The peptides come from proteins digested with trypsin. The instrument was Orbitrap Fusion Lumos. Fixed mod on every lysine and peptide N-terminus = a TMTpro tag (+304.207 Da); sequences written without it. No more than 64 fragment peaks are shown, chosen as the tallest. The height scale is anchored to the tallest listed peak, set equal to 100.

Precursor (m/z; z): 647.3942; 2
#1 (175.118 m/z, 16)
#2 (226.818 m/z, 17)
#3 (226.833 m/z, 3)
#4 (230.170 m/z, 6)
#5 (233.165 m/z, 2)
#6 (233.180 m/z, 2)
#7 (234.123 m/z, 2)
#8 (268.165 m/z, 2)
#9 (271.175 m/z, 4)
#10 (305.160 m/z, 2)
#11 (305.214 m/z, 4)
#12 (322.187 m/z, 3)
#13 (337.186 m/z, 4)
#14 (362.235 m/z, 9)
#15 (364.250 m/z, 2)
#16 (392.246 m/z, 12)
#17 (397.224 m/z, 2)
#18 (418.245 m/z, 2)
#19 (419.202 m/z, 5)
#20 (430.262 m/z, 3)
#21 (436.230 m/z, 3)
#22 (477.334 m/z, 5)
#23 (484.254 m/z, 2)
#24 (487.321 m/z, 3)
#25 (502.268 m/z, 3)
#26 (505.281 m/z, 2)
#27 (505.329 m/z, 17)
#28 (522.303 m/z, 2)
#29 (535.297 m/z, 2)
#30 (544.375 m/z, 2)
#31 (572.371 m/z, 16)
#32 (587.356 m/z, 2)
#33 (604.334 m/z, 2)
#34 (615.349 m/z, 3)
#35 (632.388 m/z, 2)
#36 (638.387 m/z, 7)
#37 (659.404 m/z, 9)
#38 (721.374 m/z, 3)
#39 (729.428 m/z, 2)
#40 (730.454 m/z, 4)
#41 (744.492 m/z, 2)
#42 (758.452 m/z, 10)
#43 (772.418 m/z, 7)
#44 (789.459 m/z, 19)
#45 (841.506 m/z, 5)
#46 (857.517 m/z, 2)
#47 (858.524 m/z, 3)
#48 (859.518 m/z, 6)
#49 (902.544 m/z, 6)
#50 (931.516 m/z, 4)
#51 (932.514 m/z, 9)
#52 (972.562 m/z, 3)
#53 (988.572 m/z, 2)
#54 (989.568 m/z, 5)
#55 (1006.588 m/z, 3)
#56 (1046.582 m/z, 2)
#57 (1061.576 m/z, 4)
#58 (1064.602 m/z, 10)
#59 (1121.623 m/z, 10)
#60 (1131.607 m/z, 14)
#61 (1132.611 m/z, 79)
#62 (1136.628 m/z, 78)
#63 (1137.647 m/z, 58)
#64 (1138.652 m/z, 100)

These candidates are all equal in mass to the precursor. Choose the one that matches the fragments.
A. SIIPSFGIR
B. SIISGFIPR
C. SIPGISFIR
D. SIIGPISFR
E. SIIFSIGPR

C, sequence SIPGISFIR. b and y ion matches: 6 for A, 5 for B, 9 for C, 7 for D and 5 for E.

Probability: 99%
Peak labels: 789.459 (y_7); 505.329 (b_2); 175.118 (y_1); 392.246 (b_1); 659.404 (b_4); 638.387 (prec-H2O++); 859.518 (b_6); 902.544 (y_8); 841.506 (b_6-H2O); 477.334 (a_2); 271.175 (y_2-NH3); 305.214 (tag ion); 1006.588 (b_7); 487.321 (b_2-H2O); 505.281 (y_4-NH3); 522.303 (y_4); 364.250 (a_1); 418.245 (y_3-NH3); 988.572 (b_7-H2O)
Likely also present: GPLWVNFR [z=2] - 322.187 (y_2); 436.230 (y_3); 535.297 (y_4); 572.371 (b_3); 721.374 (y_5); 758.452 (b_4); 857.517 (b_5); 931.516 (y_7)